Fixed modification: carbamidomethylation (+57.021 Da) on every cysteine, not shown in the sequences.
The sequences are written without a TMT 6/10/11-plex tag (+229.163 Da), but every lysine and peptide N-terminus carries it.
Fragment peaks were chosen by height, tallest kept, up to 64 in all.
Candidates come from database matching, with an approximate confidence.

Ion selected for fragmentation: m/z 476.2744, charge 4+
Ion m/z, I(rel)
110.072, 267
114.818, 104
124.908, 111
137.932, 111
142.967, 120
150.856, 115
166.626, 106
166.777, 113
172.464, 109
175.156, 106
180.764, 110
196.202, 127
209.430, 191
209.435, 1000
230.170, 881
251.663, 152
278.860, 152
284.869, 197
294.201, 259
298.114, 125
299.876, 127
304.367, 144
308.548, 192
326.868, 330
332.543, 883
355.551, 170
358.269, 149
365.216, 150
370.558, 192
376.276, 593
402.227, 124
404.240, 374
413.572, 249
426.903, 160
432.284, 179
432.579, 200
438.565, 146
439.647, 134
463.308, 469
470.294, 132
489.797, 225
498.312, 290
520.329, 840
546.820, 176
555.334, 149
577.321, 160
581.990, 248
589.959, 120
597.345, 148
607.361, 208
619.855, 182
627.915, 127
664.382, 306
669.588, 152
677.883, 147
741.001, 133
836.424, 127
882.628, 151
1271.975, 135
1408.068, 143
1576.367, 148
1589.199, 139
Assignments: [(376.28, "y1 +K"), (463.31, "y2 +S"), (520.33, "y3 +G"), (607.36, "y4 +S"), (664.38, "y5 +G"), (294.20, "b3+++ +RKH"), (498.31, "b4++ +D"), (332.54, "b4+++"), (555.33, "b5++ +N"), (370.56, "b5+++"), (619.86, "b6++ +E"), (413.57, "b6+++"), (432.58, "b7+++ +G"), (251.66, "y3-H2O++"), (432.28, "b3-NH3++"), (489.80, "b4-NH3++"), (546.82, "b5-NH3++"), (110.07, "immonium H"), (230.17, "whole tag")]
Candidate: RKHDNEGSGSK (very strong)
Molecular formula: C71[13C]12H139N22[15N]3O25
Precursor error: -0.1 ppm
Cleavages seen: 8 of 10
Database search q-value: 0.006
Protein's organism: Homo sapiens
Precursor neutral mass: 1901.068 Da
Residues the ladder does not order: R1-H3

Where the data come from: Sample species: Homo sapiens. Experimental condition: run type: fraction series; material: cells; fraction: 5. Digest: trypsin. Acquisition: HCD on Q Exactive HF.